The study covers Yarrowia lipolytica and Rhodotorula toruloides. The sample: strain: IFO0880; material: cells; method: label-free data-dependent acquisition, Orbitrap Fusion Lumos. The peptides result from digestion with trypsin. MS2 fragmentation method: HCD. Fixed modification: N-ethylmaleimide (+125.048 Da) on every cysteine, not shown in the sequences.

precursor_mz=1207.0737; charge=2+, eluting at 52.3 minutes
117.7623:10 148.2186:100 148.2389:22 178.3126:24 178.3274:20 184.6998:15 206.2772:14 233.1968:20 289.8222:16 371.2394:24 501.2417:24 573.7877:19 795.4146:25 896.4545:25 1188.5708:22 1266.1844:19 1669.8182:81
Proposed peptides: {"MLQQDQPDDYVLATGETHPVR": 0.90}
Modifications: none; Molecular formula: C103H161N29O36S; Theoretical neutral mass: 2412.1380 Da; Mass error: -2.1 ppm; Bond coverage: 5 of 20; Neutral mass: 2412.133 Da
Annotated peaks: 371.2394 -> y3, 501.2417 -> b4, 795.4146 -> y7, 896.4545 -> y8, 1669.8182 -> y15